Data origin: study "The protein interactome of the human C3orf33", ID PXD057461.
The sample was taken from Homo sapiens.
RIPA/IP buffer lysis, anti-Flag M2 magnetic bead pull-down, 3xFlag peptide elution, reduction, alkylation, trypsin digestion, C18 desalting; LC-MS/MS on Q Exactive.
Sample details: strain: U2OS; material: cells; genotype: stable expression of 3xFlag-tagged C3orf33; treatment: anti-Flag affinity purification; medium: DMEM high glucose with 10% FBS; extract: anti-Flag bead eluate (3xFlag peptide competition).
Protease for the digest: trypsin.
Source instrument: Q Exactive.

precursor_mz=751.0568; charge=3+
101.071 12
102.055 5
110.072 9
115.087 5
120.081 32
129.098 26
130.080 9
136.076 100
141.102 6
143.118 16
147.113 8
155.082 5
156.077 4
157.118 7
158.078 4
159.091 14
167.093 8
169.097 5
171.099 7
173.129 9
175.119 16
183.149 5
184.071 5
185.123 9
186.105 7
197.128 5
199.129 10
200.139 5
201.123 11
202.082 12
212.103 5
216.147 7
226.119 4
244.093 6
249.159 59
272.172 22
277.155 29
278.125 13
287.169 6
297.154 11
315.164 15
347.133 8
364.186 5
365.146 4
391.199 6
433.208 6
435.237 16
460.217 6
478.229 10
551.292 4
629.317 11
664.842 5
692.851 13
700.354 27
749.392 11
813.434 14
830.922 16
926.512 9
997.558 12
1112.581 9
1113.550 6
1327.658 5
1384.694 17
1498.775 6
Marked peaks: immonium Q (101.071), immonium H (110.072), immonium Y (136.076), int. SI-CO (173.129), y(1) (175.119), int. NS-H2O (184.071), int. SI (201.123), int. NS (202.082), int. QD (244.093), a(2) (249.159), y(2) (272.172), b(2) (277.155), y(4)²⁺ (315.164), int. YNS-H2O (347.133), int. SIY (364.186), int. YNS (365.146), b(3) (391.199), y(3) (435.237), b(4)-H2O (460.217), b(4) (478.229), y(4) (629.317), y(12)²⁺ (692.851), y(5) (700.354), y(13)²⁺ (749.392), y(6) (813.434), y(14)²⁺ (830.922), y(7) (926.512), y(8) (997.558), y(9) (1112.581), y(11) (1327.658), y(12) (1384.694)
First choice: IYNSIYIGSQDALIAH[Carbamidomethyl]YPR
Confidence in the match: good, 90%
Could also be: none
Modifications: carbamidomethylation on H16 | Monoisotopic mass: 2250.1433 Da | Precursor mass error: +2.3 ppm | Matched intensity: 65% | Cleavages seen: 16 of 18 | Organism: Homo sapiens | Measured neutral mass: 2250.149 Da